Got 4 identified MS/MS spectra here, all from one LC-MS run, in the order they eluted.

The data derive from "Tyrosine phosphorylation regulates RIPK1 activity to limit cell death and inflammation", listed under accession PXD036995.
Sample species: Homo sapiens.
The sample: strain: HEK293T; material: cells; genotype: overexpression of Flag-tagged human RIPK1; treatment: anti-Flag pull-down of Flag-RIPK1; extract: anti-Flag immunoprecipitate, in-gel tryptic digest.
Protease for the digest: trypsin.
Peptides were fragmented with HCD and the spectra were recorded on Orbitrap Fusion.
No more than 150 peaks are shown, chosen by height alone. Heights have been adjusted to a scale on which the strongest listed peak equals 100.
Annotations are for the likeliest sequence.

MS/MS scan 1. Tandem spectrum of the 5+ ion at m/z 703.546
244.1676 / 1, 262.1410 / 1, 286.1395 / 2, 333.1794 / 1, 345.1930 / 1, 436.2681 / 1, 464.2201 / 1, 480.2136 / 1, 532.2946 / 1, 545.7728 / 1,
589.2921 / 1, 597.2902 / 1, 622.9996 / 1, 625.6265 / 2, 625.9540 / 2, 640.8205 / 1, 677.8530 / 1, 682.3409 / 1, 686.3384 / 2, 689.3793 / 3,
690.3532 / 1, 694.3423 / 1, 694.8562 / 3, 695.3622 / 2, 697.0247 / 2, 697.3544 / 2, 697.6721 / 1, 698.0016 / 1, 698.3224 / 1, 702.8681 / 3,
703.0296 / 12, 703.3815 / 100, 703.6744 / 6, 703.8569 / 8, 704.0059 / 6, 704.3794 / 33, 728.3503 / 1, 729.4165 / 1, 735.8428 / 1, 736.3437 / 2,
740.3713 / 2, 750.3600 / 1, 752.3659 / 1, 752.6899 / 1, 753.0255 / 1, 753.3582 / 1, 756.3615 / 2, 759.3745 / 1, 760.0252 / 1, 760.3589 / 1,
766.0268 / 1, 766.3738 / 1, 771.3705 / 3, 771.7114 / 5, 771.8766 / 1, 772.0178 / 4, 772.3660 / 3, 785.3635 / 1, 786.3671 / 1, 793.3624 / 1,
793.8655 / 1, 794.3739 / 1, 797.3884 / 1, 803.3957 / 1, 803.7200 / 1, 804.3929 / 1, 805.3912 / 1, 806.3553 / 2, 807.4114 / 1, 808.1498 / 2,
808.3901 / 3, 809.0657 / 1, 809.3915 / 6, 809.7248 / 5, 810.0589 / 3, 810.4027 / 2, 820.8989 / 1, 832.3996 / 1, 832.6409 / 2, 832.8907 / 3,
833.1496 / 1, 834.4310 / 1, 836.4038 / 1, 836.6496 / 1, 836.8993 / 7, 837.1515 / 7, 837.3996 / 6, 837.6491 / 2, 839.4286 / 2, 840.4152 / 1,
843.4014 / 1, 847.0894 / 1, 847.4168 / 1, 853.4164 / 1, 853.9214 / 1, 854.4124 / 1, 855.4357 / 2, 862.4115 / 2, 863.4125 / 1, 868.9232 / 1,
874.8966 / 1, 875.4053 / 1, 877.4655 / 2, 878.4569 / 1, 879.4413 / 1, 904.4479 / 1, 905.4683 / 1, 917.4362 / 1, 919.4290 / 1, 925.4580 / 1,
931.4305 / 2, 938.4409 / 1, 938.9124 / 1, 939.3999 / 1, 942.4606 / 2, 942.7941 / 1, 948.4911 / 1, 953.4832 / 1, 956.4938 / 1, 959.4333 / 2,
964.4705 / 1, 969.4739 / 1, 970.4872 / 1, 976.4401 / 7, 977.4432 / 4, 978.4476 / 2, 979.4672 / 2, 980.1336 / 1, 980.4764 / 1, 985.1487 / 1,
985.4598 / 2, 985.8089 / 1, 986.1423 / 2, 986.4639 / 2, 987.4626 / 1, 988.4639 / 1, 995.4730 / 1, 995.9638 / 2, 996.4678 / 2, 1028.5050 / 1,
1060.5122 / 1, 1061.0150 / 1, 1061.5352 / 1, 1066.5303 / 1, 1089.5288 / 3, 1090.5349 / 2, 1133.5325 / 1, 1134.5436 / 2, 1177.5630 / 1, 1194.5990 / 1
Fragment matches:
b9 976.44
y19^3+ M+1 771.71
b9 M+1 977.44
b10 1089.53
y19^3+ 771.37
y6 756.36
b9 M+2 978.45
b10 M+1 1090.53
b3 286.14
b9-NH3 959.43
y7 855.44
y12^2+ M+1 736.34
b8 862.41
y8 969.47
b21^3+ 803.40
y20^3+ 809.07
y2 262.14
b6 690.35
y10^2+ 597.29
y3 333.18
y16^2+ 995.47
b8 M+1 863.41
LGHK internal 436.27
y25^3+ 985.15
y12^2+ 735.84
a10 1061.54
y4 480.21
b17-H2O^2+ 956.49
y15^2+ 938.91
y18^3+ 752.37
Rank 1: GIDFKEDGNILGHKLEYNYNSHNVYIM(+15.99)ADK
Confidence: very strong, 99%
Species: Aequorea victoria | Precursor neutral mass: 3512.694 Da

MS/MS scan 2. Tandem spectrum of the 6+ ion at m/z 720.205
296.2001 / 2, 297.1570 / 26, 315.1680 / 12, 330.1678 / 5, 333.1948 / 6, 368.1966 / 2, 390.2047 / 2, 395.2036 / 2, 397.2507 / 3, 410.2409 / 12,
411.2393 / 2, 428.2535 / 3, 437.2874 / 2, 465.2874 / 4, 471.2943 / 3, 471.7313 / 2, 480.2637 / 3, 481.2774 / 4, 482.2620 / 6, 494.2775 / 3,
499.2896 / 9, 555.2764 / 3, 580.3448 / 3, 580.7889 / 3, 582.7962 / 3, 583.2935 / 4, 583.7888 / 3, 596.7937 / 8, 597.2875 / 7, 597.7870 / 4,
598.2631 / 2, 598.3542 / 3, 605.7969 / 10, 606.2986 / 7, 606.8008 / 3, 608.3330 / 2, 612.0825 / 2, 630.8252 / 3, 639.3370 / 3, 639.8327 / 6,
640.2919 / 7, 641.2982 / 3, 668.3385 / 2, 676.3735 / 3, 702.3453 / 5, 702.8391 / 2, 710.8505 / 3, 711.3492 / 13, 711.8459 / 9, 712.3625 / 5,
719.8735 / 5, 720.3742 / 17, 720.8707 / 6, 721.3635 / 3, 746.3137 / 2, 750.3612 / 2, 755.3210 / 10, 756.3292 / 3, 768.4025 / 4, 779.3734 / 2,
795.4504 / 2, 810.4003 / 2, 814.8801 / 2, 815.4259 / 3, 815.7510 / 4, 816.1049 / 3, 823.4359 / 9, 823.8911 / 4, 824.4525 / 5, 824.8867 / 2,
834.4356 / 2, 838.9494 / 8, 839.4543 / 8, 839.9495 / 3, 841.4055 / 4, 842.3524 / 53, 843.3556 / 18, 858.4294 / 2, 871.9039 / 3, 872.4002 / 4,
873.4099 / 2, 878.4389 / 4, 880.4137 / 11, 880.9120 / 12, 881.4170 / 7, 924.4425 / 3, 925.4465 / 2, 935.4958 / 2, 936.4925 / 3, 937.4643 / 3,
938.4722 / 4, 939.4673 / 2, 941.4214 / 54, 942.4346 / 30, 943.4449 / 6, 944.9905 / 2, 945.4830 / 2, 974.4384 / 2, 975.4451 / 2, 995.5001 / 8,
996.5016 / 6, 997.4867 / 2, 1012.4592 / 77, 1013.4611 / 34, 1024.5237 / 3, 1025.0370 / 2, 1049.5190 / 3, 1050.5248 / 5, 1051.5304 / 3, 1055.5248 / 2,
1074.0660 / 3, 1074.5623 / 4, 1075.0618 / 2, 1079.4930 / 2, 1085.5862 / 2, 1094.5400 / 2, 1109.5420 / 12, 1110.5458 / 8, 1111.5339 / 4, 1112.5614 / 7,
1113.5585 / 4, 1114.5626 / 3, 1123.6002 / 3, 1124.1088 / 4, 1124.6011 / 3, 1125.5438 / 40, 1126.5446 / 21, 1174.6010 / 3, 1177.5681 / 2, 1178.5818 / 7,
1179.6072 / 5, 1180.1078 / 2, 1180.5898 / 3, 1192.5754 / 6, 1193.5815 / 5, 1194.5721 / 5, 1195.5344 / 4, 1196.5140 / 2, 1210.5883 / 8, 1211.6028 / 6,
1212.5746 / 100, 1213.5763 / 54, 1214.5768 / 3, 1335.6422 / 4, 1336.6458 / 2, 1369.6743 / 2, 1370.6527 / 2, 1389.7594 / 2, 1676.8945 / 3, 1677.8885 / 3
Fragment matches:
b8 1012.46
b8 M+1 1013.46
b14^2+ M+1 880.91
b14^2+ 880.41
y16^2+ 838.95
y16^2+ M+1 839.45
y10 1112.56
b14^2+ M+2 881.42
y6 712.36
y20^2+ M+1 1074.56
y7 841.41
y10 M+1 1113.56
y21^2+ M+1 1124.11
b14-NH3^2+ M+1 872.40
y23^3+ 815.43
y16^2+ M+2 839.95
b14-NH3^2+ 871.90
y20^2+ 1074.07
y16 M+1 1677.89
y21^2+ 1123.60
y16 1676.89
y8-H2O 924.44
y19^2+ 1024.52
y21^2+ M+2 1124.60
y3 397.25
y10 M+2 1114.56
y8^2+ 471.73
y20^2+ M+2 1075.06
y8-H2O M+1 925.45
b3 390.20
y10-H2O 1094.54
y9 1055.52
y13 1369.67
b13-NH3^2+ 814.88
b6 810.40
Rank 1: LFEYKEDSKLDYNNIPTVVFSHPPIGTVGLTEDEAIHK
Confidence: strong, 90%
Species: Homo sapiens | Precursor neutral mass: 4315.186 Da
Another precursor seems to contribute: NLSLAVSDC(+57.02)FWK (2+, m/z 720.36): b3 315.17, y2 333.19, b4 428.25, y3 480.26, b5 499.29, b6 598.35, y4 640.29, y5 755.32, y6 842.35, y7 941.42, y9 1125.54, y10 1212.57

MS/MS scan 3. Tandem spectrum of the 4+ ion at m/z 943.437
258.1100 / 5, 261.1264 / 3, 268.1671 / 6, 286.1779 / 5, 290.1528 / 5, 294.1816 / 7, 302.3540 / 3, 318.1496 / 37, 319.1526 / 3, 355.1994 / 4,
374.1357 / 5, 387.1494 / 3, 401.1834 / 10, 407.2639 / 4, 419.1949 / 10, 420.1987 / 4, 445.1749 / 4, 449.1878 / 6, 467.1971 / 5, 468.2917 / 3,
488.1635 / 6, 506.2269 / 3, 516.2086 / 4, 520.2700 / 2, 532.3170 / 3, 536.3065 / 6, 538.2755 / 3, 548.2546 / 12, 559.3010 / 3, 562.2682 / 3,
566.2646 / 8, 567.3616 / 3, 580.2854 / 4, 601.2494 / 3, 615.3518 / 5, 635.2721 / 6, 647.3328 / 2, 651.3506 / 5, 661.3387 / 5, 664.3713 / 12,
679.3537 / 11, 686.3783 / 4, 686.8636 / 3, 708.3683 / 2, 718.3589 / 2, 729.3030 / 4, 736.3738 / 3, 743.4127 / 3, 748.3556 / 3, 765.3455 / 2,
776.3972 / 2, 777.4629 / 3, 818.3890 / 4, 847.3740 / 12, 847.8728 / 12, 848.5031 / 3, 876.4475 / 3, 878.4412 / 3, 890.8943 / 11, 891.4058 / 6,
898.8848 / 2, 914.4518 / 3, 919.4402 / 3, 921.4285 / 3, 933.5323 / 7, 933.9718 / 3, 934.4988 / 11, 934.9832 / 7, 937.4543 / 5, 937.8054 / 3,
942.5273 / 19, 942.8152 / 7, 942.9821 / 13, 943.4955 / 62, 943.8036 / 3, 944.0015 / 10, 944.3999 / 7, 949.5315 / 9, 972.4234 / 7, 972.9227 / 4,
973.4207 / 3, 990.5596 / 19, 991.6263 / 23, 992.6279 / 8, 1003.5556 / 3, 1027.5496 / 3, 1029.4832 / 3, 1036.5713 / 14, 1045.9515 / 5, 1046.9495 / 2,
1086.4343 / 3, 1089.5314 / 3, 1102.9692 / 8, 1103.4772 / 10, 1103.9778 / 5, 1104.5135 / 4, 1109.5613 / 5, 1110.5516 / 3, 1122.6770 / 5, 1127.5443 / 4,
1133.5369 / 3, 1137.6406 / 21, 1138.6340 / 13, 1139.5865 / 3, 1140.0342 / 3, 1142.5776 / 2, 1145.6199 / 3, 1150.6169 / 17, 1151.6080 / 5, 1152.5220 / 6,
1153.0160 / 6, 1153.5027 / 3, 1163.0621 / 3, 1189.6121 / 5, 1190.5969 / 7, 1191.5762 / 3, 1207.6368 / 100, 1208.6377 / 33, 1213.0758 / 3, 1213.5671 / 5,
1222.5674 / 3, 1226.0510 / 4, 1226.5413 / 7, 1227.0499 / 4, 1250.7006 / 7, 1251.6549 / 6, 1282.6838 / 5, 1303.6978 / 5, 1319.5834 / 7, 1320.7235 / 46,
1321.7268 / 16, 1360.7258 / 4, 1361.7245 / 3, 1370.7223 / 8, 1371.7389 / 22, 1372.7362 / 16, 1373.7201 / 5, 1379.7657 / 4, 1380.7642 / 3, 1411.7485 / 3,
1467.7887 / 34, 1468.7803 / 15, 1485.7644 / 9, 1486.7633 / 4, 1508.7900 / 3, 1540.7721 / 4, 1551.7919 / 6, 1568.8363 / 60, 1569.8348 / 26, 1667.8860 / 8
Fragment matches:
y9 991.63
y9 M+1 992.63
b4 488.16
y11 1282.68
y10 1122.68
y21^2+ M+1 1213.57
y13 1540.77
b7 729.30
y5 567.36
b11 1086.43
y31^3+ 1133.54
b5 601.25
y21^2+ 1213.08
y12 1411.75
y18^2+ 1029.48
y4 468.29
Rank 1: NEEDIGAGDQGLM(+15.99)FGYATDETEEC(+57.02)MPLTIVLAHK
Confidence: strong, 90%
Species: Homo sapiens | Precursor neutral mass: 3769.719 Da

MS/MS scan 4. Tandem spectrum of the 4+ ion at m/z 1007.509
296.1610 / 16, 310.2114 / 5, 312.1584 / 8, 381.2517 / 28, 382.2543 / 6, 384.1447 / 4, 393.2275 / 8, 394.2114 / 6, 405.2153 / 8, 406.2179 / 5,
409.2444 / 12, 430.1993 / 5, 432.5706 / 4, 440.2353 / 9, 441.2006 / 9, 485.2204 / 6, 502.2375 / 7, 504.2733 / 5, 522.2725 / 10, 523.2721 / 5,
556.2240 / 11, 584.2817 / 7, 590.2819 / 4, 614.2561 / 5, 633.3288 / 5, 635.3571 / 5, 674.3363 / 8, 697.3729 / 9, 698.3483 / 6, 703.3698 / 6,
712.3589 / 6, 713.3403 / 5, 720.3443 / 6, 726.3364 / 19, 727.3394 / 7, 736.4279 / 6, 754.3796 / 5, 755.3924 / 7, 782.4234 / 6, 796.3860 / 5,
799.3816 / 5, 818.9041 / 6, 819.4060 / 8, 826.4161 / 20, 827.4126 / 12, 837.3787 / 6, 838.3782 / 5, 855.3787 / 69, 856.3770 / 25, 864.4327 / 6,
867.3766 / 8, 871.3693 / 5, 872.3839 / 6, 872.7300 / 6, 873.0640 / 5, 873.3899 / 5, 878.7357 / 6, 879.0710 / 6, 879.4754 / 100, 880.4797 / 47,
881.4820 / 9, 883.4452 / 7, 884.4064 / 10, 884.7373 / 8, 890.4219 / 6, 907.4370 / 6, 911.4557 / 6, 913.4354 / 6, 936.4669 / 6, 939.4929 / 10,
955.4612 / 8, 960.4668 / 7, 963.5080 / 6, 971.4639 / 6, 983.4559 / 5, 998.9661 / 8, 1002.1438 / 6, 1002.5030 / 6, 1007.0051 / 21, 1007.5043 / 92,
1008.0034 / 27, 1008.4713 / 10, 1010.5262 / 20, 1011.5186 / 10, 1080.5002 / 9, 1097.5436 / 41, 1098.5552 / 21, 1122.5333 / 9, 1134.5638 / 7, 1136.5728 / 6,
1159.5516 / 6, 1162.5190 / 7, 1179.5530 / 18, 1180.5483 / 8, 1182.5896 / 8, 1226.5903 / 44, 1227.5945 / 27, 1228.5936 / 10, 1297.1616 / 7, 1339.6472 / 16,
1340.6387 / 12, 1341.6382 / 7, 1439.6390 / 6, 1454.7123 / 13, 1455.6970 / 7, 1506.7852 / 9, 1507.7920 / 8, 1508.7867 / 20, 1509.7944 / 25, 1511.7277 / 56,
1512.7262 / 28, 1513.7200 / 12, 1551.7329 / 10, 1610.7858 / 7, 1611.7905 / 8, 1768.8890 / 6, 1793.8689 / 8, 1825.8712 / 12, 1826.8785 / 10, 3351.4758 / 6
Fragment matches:
y7 879.48
precursor^4+ 1007.50
y13 1511.73
y7 M+1 880.48
y10 1226.59
y9 1097.54
a4 381.25
y13 M+1 1512.73
y10 M+1 1227.59
y9 M+1 1098.56
y8 1010.53
y11 1339.65
b3 296.16
y12 1454.71
b4 409.24
y13 M+2 1513.72
y17 1825.87
PVDED internal 556.22
y4 522.27
y10 M+2 1228.59
y17 M+1 1826.88
PQVC(+57.02)VI internal 697.37
y9-NH3 1080.50
PVDE internal 441.20
y7^2+ 440.24
y7 M+2 881.48
y14 M+1 1611.79
y3 393.23
PVD internal 312.16
y14 1610.79
C(+57.02)VIE internal 502.24
b11 1134.56
a4 M+1 382.25
y6 782.42
y16 1768.89
y17^2+ 913.44
b7-NH3 703.37
PQVC(+57.02) internal 485.22
y4 M+1 523.27
IPV internal 310.21
y5 635.36
Rank 1: (-17.03)-QALIPVDEDGLEPQVC(+57.02)VIELGGTVGDIESMPFIEAFR
Confidence: strong, 90%
Species: Homo sapiens | Precursor neutral mass: 4026.007 Da